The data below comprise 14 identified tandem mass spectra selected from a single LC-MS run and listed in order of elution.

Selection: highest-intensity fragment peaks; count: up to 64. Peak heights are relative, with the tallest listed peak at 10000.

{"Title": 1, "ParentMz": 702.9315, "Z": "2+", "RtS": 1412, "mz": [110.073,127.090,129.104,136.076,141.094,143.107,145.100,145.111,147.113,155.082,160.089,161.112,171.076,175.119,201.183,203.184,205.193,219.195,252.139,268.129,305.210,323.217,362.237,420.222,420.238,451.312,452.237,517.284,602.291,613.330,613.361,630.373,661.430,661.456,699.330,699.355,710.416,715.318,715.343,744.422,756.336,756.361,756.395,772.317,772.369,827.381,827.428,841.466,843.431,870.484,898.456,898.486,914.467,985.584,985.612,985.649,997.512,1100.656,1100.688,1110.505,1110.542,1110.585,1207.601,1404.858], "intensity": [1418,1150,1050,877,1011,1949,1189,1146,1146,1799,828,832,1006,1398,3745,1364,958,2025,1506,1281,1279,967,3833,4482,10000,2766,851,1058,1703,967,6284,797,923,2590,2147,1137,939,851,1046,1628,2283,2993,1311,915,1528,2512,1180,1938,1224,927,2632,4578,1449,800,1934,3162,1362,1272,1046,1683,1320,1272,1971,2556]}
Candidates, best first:
* (itraq8)-DPLNPIK(itraq8) (98%)
Share of listed intensity explained: 24% | Backbone bonds with an ion: 6 of 6 | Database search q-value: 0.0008 | Observed mass: 1403.848 Da | Order not shown by the fragments: none
Ions assigned: [(305.210, "tag ion"), (420.238, "b(1)"), (451.312, "y(1)"), (517.284, "b(2)"), (630.373, "b(3)"), (661.456, "y(3)"), (744.422, "b(4)"), (841.466, "b(5)"), (985.649, "y(6)"), (1404.858, "parent")]

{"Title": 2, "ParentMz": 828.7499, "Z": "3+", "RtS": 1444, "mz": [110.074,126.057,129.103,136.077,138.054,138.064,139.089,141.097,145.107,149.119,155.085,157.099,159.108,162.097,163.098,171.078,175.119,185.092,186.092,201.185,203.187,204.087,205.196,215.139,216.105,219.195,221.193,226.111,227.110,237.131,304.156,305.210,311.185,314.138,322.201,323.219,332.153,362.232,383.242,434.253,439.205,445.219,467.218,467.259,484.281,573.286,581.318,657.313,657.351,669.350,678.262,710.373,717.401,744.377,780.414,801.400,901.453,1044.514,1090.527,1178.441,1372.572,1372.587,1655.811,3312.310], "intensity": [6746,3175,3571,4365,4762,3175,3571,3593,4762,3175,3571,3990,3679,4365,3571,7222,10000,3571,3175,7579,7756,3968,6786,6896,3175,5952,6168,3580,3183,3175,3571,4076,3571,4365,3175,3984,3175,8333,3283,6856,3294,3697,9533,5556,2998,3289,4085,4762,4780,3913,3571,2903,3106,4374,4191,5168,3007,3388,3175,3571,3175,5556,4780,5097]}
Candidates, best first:
* (itraq8)-EFYGENIK(itraq8)ESPDYER (99%)
Share of listed intensity explained: 18% | Backbone bonds with an ion: 7 of 14 | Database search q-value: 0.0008 | Observed mass: 2483.228 Da | Order not shown by the fragments: E5-D12
Ions assigned: [(136.077, "imm Y"), (175.119, "y(1)"), (304.156, "y(2)"), (305.210, "tag ion"), (434.253, "b(1)"), (467.218, "y(3)"), (581.318, "b(2)"), (744.377, "b(3)"), (801.400, "b(4)")]

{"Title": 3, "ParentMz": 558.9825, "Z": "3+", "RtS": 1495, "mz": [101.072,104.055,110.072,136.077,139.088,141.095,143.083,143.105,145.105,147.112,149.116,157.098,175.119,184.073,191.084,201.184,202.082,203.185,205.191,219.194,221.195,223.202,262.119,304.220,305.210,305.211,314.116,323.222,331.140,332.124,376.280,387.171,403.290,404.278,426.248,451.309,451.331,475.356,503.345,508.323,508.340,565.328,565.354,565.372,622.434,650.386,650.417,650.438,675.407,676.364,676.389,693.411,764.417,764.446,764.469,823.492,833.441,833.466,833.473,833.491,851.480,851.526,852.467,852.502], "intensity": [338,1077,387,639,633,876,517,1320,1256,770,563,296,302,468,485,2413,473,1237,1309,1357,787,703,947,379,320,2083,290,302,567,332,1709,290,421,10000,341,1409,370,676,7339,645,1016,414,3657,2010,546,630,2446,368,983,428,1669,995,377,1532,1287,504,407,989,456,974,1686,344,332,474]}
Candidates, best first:
* (itraq8)-VVFNSMQGGK(itraq8) (99%)
Share of listed intensity explained: 57% | Backbone bonds with an ion: 9 of 9 | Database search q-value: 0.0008 | Observed mass: 1673.926 Da | Order not shown by the fragments: none
Ions assigned: [(104.055, "imm M"), (202.082, "NS internal"), (305.211, "tag ion"), (376.280, "a(1)"), (404.278, "b(1)"), (451.309, "y(1)"), (475.356, "a(2)"), (503.345, "b(2)"), (508.340, "y(2)"), (565.354, "y(3)"), (622.434, "a(3)"), (650.417, "b(3)"), (675.407, "y(4)-H2O"), (676.389, "y(4)-NH3"), (693.411, "y(4)"), (764.469, "b(4)"), (823.492, "a(5)"), (833.491, "b(5)-H2O"), (851.480, "b(5)")]

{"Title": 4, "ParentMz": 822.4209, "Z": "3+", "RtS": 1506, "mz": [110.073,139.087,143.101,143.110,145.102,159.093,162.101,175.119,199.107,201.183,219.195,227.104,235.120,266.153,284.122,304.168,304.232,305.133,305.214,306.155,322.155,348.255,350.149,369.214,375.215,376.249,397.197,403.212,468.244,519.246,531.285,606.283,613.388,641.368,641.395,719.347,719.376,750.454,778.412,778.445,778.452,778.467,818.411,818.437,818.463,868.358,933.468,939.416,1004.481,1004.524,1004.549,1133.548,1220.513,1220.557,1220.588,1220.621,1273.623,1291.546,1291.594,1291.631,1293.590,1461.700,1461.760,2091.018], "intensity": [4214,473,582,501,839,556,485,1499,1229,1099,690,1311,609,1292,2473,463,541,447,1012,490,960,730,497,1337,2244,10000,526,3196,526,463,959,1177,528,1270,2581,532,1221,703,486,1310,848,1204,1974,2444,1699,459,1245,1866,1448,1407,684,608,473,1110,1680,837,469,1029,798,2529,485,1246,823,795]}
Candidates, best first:
* (itraq8)-APPAHPEGLASEADVLSSQER (99%)
Share of listed intensity explained: 60% | Backbone bonds with an ion: 15 of 20 | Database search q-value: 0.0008 | Observed mass: 2464.241 Da | Order not shown by the fragments: P2-A4, P6-E7, S18-E20
Ions assigned: [(110.073, "imm H"), (175.119, "y(1)"), (199.107, "PE-CO internal"), (227.104, "PE internal"), (235.120, "HP internal"), (266.153, "PPA internal"), (284.122, "PEG internal"), (305.214, "tag ion"), (306.155, "PAH internal"), (348.255, "a(1)"), (376.249, "b(1)"), (403.212, "PPAH internal"), (468.244, "PEGLA internal"), (519.246, "y(4)"), (531.285, "b(8)++"), (606.283, "y(5)"), (641.395, "b(4)"), (719.376, "y(6)"), (750.454, "a(5)"), (778.452, "b(5)"), (818.437, "y(7)"), (933.468, "y(8)"), (1004.481, "y(9)"), (1004.549, "b(7)"), (1133.548, "y(10)"), (1220.588, "y(11)"), (1273.623, "y(12)-H2O"), (1291.594, "y(12)"), (1461.700, "y(14)"), (1461.760, "b(12)")]

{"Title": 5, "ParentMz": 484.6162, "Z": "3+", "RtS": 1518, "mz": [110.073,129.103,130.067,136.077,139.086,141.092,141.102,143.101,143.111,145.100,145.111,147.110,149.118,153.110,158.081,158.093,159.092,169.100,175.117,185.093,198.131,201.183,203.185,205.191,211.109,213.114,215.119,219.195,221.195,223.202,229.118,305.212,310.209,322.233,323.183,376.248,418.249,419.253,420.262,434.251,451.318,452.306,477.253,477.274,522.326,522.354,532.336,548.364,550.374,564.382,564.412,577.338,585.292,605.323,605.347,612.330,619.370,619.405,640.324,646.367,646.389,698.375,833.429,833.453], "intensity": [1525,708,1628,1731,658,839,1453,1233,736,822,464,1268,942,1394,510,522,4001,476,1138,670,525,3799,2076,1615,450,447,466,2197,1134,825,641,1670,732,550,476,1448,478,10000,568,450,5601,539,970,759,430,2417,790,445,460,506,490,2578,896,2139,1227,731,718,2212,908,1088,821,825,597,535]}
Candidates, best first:
* (itraq8)-NWLDPAK(itraq8) (95%)
Share of listed intensity explained: 39% | Backbone bonds with an ion: 5 of 6 | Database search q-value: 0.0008 | Observed mass: 1450.827 Da | Order not shown by the fragments: L3-D4
Ions assigned: [(159.092, "imm W"), (305.212, "tag ion"), (310.209, "y(3)++"), (419.253, "b(1)"), (451.318, "y(1)"), (522.354, "y(2)"), (577.338, "a(2)"), (605.323, "b(2)"), (619.405, "y(3)"), (833.453, "b(4)")]

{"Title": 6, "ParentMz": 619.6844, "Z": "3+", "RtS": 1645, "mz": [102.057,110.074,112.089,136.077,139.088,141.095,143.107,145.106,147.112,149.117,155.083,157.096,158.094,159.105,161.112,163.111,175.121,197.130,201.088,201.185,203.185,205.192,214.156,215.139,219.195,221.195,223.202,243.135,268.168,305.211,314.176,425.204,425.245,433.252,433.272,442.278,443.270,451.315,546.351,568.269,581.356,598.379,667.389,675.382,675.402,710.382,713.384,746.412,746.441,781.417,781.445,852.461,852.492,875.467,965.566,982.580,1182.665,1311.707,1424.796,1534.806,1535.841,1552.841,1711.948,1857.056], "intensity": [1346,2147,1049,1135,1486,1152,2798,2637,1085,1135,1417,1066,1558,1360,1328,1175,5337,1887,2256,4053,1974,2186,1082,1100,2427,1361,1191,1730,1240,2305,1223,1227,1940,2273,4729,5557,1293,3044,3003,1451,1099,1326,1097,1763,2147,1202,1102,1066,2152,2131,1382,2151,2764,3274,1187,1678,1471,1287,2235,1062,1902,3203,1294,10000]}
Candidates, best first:
* (itraq8)-QLEAELAAERPGLR (99%)
Share of listed intensity explained: 47% | Backbone bonds with an ion: 8 of 13 | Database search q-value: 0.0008 | Observed mass: 1856.031 Da | Order not shown by the fragments: L6-E9, P11-L13
Ions assigned: [(102.057, "imm E"), (158.094, "y(1)-NH3"), (175.121, "y(1)"), (268.168, "PGL internal"), (305.211, "tag ion"), (425.245, "y(4)-NH3"), (433.272, "b(1)"), (442.278, "y(4)"), (546.351, "b(2)"), (581.356, "y(5)-NH3"), (598.379, "y(5)"), (675.402, "b(3)"), (746.441, "b(4)"), (781.445, "y(7)-NH3"), (852.461, "y(8)-NH3"), (875.467, "b(5)"), (965.566, "y(9)-NH3"), (982.580, "y(9)"), (1182.665, "y(11)"), (1311.707, "y(12)"), (1424.796, "y(13)"), (1552.841, "b(12)-NH3"), (1857.056, "parent")]

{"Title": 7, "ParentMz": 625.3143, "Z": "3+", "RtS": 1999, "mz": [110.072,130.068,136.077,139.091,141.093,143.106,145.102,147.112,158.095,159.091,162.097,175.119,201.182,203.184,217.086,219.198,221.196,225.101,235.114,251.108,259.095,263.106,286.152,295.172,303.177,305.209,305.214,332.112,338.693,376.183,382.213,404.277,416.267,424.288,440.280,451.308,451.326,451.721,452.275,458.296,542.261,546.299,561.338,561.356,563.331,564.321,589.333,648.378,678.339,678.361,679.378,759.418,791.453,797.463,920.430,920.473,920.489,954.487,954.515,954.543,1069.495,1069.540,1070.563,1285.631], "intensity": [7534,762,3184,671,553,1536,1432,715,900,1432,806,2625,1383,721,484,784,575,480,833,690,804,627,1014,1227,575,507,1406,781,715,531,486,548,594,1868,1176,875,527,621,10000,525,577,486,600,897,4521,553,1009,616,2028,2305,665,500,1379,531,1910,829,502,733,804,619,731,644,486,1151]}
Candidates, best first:
* (itraq8)-FHSEDYIDFLQR (99%)
Share of listed intensity explained: 64% | Backbone bonds with an ion: 11 of 11 | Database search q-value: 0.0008 | Observed mass: 1872.921 Da | Order not shown by the fragments: none
Ions assigned: [(110.072, "imm H"), (136.077, "imm Y"), (158.095, "y(1)-NH3"), (175.119, "y(1)"), (225.101, "HS internal"), (263.106, "DF internal"), (286.152, "y(2)-NH3"), (295.172, "b(2)++"), (303.177, "y(2)"), (305.214, "tag ion"), (332.112, "SED internal"), (338.693, "b(3)++"), (416.267, "y(3)"), (424.288, "a(1)"), (451.721, "b(5)-H2O++"), (452.275, "b(1)"), (542.261, "b(6)++"), (546.299, "y(4)-NH3"), (561.338, "a(2)"), (563.331, "y(4)"), (589.333, "b(2)"), (648.378, "a(3)"), (678.361, "y(5)"), (791.453, "y(6)"), (920.430, "b(5)"), (954.515, "y(7)"), (1069.540, "y(8)"), (1285.631, "y(10)")]

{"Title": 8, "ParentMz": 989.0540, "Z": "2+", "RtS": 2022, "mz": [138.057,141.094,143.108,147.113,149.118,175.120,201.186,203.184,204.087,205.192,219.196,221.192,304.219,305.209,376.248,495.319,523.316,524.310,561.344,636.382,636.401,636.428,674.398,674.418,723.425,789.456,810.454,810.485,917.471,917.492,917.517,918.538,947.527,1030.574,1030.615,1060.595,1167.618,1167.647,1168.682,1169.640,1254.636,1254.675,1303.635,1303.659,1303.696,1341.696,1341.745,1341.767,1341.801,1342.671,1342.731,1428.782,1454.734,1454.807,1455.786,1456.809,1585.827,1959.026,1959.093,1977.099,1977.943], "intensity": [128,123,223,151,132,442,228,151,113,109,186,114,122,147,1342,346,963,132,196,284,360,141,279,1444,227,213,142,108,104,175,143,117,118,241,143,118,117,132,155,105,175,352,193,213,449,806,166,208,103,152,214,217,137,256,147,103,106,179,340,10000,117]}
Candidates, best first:
* (itraq8)-AFLSSHLQDLSTVVR (99%)
Share of listed intensity explained: 74% | Backbone bonds with an ion: 11 of 14 | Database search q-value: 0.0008 | Observed mass: 1976.093 Da | Order not shown by the fragments: S11-V14
Ions assigned: [(175.120, "y(1)"), (376.248, "b(1)"), (495.319, "a(2)"), (523.316, "b(2)"), (561.344, "y(5)"), (636.401, "b(3)"), (674.418, "y(6)"), (723.425, "b(4)"), (789.456, "y(7)"), (810.454, "b(5)"), (917.517, "y(8)"), (947.527, "b(6)"), (1030.574, "y(9)"), (1060.595, "b(7)"), (1167.647, "y(10)"), (1254.675, "y(11)"), (1303.696, "b(9)"), (1341.696, "y(12)"), (1454.807, "y(13)"), (1977.099, "parent")]

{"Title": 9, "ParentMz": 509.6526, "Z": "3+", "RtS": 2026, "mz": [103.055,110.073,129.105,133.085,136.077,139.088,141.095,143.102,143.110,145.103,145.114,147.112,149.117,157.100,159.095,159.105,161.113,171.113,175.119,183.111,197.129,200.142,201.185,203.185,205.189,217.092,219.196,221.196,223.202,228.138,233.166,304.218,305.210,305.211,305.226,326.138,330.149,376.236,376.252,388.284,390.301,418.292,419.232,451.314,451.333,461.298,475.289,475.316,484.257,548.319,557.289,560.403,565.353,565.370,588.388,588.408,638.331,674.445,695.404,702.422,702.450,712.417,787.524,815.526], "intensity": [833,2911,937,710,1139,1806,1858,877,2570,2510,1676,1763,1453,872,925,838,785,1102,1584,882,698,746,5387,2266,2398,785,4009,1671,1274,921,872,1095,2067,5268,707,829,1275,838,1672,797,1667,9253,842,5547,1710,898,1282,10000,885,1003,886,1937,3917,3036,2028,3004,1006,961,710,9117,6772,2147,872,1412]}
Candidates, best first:
* (itraq8)-IGLNLFNK(itraq8) (99%)
Share of listed intensity explained: 37% | Backbone bonds with an ion: 7 of 7 | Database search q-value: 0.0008 | Observed mass: 1525.936 Da | Order not shown by the fragments: none
Ions assigned: [(305.210, "tag ion"), (390.301, "a(1)"), (418.292, "b(1)"), (451.314, "y(1)"), (475.316, "b(2)"), (560.403, "a(3)"), (565.353, "y(2)"), (588.408, "b(3)"), (674.445, "a(4)"), (695.404, "y(3)-NH3"), (702.450, "b(4)"), (712.417, "y(3)"), (787.524, "a(5)"), (815.526, "b(5)")]

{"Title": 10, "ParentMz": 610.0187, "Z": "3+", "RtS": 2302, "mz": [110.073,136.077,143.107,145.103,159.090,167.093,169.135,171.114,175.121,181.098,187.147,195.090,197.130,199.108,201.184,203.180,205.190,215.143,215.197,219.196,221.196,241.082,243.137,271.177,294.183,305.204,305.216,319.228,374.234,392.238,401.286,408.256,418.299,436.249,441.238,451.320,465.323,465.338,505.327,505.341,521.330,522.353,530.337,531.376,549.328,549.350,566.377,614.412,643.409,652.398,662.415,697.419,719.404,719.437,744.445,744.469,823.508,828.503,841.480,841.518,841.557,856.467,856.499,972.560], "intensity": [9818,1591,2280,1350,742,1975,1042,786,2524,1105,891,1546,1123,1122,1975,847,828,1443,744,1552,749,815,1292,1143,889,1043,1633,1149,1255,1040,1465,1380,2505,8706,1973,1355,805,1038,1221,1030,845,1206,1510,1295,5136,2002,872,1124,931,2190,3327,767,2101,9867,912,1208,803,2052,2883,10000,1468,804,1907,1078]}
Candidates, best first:
* (itraq8)-MLLGHMPTIELLR (99%)
Share of listed intensity explained: 53% | Backbone bonds with an ion: 11 of 12 | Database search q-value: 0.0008 | Observed mass: 1827.034 Da | Order not shown by the fragments: none
Ions assigned: [(110.073, "imm H"), (171.114, "LG internal"), (175.121, "y(1)"), (181.098, "PT-H2O internal"), (199.108, "PT internal"), (271.177, "y(2)-NH3"), (401.286, "y(3)"), (408.256, "a(1)"), (436.249, "b(1)"), (530.337, "y(4)"), (549.328, "b(2)"), (643.409, "y(5)"), (662.415, "b(3)"), (719.437, "b(4)"), (744.469, "y(6)"), (823.508, "y(7)-H2O"), (828.503, "a(5)"), (841.518, "y(7)"), (856.499, "b(5)"), (972.560, "y(8)")]

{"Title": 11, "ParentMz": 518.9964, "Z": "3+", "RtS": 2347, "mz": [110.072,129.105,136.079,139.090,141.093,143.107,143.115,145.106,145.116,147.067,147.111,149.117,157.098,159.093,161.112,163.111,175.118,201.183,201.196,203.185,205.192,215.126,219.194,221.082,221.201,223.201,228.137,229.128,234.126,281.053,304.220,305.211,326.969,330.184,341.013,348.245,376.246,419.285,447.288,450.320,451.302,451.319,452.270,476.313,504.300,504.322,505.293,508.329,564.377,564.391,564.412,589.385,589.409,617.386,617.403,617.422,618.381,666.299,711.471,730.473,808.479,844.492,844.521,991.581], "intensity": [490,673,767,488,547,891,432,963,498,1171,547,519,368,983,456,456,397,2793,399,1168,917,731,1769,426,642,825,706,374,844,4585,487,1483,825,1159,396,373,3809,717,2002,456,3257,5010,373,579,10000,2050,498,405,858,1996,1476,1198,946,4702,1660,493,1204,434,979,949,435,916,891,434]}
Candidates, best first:
* (itraq8)-AAGILNFLK(itraq8) (99%)
Share of listed intensity explained: 42% | Backbone bonds with an ion: 8 of 8 | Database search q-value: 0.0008 | Observed mass: 1553.967 Da | Order not shown by the fragments: none
Ions assigned: [(305.211, "tag ion"), (376.246, "b(1)"), (419.285, "a(2)"), (447.288, "b(2)"), (451.319, "y(1)"), (476.313, "a(3)"), (504.300, "b(3)"), (564.412, "y(2)"), (617.386, "b(4)"), (711.471, "y(3)"), (730.473, "b(5)"), (808.479, "y(4)-NH3"), (844.521, "b(6)"), (991.581, "b(7)")]

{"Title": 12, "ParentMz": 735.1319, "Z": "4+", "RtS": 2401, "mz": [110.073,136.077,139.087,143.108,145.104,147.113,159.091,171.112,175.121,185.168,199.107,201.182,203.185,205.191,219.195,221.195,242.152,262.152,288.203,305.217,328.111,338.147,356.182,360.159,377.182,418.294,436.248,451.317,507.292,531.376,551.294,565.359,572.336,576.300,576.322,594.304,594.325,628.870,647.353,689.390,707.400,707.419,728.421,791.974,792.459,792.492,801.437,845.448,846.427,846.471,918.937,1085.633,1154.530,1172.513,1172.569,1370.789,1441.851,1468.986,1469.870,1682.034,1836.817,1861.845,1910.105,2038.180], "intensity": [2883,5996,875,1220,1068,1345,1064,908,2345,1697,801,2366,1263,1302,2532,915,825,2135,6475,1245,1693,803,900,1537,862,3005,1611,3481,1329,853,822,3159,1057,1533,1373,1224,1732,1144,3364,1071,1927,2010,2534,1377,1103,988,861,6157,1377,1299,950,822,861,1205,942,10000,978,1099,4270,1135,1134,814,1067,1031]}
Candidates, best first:
* (itraq8)-MASIYSEEGNIEHAFILYNK(itraq8) (90%)
Share of listed intensity explained: 25% | Backbone bonds with an ion: 8 of 19 | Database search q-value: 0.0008 | Observed mass: 2936.498 Da | Order not shown by the fragments: Y5-A14, F15-L17
Ions assigned: [(110.073, "imm H"), (136.077, "imm Y"), (338.147, "EHA internal"), (436.248, "b(1)"), (451.317, "y(1)"), (507.292, "b(2)"), (565.359, "y(2)"), (576.322, "b(3)-H2O"), (594.325, "b(3)"), (689.390, "b(4)-H2O"), (707.400, "b(4)"), (728.421, "y(3)"), (918.937, "b(14)++")]

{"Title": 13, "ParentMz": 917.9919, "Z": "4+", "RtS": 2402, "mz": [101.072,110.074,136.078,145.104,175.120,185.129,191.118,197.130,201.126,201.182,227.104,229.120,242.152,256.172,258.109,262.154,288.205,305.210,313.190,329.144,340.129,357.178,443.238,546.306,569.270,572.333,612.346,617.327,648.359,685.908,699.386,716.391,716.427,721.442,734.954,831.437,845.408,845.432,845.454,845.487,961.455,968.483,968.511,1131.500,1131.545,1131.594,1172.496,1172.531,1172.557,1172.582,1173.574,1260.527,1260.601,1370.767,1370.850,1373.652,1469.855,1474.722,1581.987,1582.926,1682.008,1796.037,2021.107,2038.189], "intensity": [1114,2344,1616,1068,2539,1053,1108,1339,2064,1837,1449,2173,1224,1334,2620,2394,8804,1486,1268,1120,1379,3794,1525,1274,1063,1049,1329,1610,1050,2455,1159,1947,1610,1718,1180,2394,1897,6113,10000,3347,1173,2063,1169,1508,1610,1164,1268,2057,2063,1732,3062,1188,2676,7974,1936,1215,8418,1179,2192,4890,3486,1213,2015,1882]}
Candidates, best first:
* (itraq8)-K(itraq8)EYGGLNVLVNNAGIAFQPDDPTPFDIR (90%)
Share of listed intensity explained: 42% | Backbone bonds with an ion: 11 of 27 | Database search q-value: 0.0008 | Observed mass: 3667.938 Da | Order not shown by the fragments: K1-G5, L6-N7, N12-G14, I15-Q18, P19-D21, P22-D26
Ions assigned: [(101.072, "imm Q"), (136.078, "imm Y"), (175.120, "y(1)"), (288.205, "y(2)"), (305.210, "tag ion"), (313.190, "AGIA internal"), (572.333, "b(5)++"), (685.908, "b(7)++"), (845.454, "y(7)"), (1172.557, "y(10)"), (1370.767, "b(7)"), (1469.855, "b(8)"), (1582.926, "b(9)"), (1682.008, "b(10)"), (1796.037, "b(11)"), (2021.107, "b(14)-NH3"), (2038.189, "b(14)")]

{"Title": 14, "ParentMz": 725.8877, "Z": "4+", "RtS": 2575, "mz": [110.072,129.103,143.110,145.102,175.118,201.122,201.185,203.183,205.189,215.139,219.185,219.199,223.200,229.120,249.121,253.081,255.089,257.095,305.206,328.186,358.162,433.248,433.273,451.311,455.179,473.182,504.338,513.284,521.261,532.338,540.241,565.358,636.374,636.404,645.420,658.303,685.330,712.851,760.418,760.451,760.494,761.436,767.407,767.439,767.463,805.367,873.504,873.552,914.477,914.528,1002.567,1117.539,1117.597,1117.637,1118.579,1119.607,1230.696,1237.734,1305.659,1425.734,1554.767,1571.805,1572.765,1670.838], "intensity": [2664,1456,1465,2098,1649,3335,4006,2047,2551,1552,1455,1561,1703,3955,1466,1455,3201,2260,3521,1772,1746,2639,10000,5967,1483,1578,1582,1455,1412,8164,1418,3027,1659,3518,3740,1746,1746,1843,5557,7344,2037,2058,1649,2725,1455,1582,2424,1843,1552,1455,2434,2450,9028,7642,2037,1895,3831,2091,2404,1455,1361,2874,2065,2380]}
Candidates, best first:
* (itraq8)-QVLDLEDLVFTQGSHFMANK(itraq8) (99%)
Share of listed intensity explained: 46% | Backbone bonds with an ion: 13 of 19 | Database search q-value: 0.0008 | Observed mass: 2899.522 Da | Order not shown by the fragments: F10-F16
Ions assigned: [(110.072, "imm H"), (249.121, "FT internal"), (328.186, "VLD internal"), (358.162, "DLE internal"), (433.273, "b(1)"), (451.311, "y(1)"), (504.338, "a(2)"), (532.338, "b(2)"), (565.358, "y(2)"), (636.404, "y(3)"), (645.420, "b(3)"), (760.451, "b(4)"), (767.439, "y(4)"), (873.552, "b(5)"), (1002.567, "b(6)"), (1117.597, "b(7)"), (1230.696, "b(8)"), (1305.659, "y(9)-H2O"), (1554.767, "y(11)-NH3"), (1571.805, "y(11)"), (1670.838, "y(12)")]

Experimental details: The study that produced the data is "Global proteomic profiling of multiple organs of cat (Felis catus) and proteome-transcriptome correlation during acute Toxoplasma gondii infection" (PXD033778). The sample derives from Felis catus. Proteolysis was carried out with trypsin. These spectra were measured on TripleTOF 5600.